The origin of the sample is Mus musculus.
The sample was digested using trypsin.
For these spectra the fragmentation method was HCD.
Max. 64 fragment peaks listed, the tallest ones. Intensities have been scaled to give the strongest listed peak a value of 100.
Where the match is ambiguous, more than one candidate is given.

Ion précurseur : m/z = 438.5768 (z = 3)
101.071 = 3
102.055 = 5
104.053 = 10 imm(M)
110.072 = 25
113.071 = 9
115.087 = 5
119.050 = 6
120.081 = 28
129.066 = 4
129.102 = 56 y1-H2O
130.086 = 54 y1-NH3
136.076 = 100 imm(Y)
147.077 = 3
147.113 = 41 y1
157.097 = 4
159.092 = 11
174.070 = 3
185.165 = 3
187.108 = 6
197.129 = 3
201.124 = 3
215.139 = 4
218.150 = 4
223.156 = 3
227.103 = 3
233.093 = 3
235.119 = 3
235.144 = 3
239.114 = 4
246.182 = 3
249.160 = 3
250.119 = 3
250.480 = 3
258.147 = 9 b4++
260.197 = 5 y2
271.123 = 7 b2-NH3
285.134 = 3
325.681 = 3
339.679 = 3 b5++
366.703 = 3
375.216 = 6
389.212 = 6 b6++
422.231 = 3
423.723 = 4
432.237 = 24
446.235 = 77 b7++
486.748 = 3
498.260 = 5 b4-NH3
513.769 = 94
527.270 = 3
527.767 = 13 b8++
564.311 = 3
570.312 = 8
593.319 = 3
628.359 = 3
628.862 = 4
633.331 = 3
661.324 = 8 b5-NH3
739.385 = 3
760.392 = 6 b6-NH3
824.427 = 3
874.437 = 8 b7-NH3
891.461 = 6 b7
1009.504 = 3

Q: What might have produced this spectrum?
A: MRARYVNYIK
Probability correct: 0.99
Other candidates: none

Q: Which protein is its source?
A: Endoplasmic reticulum membrane protein complex subunit 7 (Emc7, Q9EP72), residues 117 to 126.

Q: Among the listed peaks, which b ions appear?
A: b4, b5, b6, b7 and b8.